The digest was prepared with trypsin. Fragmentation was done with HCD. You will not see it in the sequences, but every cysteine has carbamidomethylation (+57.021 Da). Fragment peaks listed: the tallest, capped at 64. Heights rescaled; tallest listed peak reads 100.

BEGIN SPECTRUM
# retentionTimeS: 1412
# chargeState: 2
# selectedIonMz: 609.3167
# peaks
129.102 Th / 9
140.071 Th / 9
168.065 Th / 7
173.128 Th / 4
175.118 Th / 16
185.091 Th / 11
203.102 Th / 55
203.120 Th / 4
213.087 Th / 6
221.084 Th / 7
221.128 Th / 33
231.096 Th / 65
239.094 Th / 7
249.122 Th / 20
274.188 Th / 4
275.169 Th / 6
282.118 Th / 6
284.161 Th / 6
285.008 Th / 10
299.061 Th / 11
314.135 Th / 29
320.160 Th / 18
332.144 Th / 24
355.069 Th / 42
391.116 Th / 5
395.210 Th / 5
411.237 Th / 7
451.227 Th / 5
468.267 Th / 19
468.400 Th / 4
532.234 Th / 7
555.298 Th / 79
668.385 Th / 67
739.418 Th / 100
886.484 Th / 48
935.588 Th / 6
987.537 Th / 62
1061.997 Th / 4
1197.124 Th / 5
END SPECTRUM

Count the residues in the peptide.
The peptide is 11 residues long.

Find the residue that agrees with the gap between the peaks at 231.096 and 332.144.
The two peaks differ by 101.048; this matches threonine (T), residue mass 101.048.

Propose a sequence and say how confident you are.
  TETFAISGHVR - 99%

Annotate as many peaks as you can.
175.12 is y1+, 203.10 is a2+, 213.09 is b2-H2O+, 221.13 is TF-CO internal, 231.10 is b2+, 249.12 is TF internal, 274.19 is y2+, 282.12 is SGH internal, 314.14 is b3-H2O+, 320.16 is TFA internal, 332.14 is b3+, 468.27 is y4+, 532.23 is b5-H2O+, 555.30 is y5+, 668.39 is y6+, 739.42 is y7+, 886.48 is y8+, 987.54 is y9+

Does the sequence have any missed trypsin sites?
Missed cleavages: none.

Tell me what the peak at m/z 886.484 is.
The ion y8+ accounts for m/z 886.484: the last 8 residues (FAISGHVR), charge 1+.

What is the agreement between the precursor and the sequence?
That is an error of -1.0 ppm, since the calculated m/z is 609.3173.